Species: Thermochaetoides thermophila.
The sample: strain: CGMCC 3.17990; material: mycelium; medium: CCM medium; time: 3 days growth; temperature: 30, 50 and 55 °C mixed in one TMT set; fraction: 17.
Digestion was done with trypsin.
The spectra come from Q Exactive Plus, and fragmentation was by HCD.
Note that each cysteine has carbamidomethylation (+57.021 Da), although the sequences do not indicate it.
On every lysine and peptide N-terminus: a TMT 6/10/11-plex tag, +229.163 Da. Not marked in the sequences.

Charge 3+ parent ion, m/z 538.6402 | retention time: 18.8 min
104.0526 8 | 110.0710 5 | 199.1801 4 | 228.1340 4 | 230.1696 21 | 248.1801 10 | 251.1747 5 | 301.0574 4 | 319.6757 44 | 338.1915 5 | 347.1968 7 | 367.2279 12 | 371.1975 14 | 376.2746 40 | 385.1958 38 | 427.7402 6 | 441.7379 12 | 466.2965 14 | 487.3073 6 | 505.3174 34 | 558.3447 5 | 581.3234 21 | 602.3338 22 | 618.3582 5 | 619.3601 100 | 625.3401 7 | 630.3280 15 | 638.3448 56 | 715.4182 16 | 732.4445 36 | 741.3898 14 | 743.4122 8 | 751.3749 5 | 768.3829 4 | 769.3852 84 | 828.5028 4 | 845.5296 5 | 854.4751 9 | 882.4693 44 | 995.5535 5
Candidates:
1. HVN[+0.9840]GMLLNEK - 99%
Modified residues: deamidation on N3
Molecular formula: C65[13C]8H122N16[15N]2O20S
Bonds covered: 9 of 9
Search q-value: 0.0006
Protein: Polyadenylate-binding protein (CTHT_0042990, G0SAP2)
Protein's organism: Chaetomium thermophilum
Neutral mass: 1612.899 Da
Residues the ladder does not order: none
Peak labels:
ion	m/z
y3	619.3601
b5	769.3852
b4	638.3448
b4++	319.6757
b6	882.4693
y1	376.2746
b5++	385.1958
y4	732.4445
y2	505.3174
y3-NH3	602.3338
b3	581.3234
intact tag	230.1696
y4-NH3	715.4182
b2	466.2965
a5	741.3898
b1	367.2279
b6++	441.7379
a6	854.4751
immonium M	104.0526
y2-H2O	487.3073
immonium H	110.0710
b5-H2O	751.3749
y5	845.5296
b7	995.5535
y5-NH3	828.5028
internal LN	228.1340